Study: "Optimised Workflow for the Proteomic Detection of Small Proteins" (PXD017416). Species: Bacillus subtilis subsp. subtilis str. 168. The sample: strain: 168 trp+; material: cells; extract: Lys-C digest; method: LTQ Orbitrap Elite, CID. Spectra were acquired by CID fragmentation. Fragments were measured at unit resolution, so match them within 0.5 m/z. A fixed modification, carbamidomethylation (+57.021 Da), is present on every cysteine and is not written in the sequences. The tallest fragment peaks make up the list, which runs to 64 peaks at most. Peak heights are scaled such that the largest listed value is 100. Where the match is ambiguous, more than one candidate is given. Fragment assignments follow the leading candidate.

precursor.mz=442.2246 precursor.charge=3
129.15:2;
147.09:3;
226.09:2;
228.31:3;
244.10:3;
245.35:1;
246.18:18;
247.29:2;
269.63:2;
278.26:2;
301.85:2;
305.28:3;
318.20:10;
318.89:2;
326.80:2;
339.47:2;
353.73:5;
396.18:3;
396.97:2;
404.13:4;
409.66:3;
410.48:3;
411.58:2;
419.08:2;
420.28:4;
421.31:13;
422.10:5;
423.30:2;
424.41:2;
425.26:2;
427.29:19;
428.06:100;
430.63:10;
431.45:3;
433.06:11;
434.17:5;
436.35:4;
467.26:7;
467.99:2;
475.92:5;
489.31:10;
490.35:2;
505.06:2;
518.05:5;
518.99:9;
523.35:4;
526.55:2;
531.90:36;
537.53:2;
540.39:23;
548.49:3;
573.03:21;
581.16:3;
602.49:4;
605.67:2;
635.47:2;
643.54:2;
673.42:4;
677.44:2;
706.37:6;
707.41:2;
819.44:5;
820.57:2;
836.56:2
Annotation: 147.09 -> y1 | 246.18 -> y2 | 489.31 -> y4 | 602.49 -> y5 | 301.85 -> y5^2+ | 673.42 -> y6 | 573.03 -> y10^2+ | 326.80 -> b5^2+ | 475.92 -> b8^2+ | 540.39 -> b9^2+ | 129.15 -> y1-H2O | 490.35 -> y4 isotope
Candidate: (+43.01)-HAREDAINEVK
Confidence in the match: good
Calculated mass: 1323.6531 Da
Explained intensity: 22%
Protein's organism: Bacillus subtilis
Precursor neutral mass: 1323.652 Da
Order not shown by the fragments: A2-D5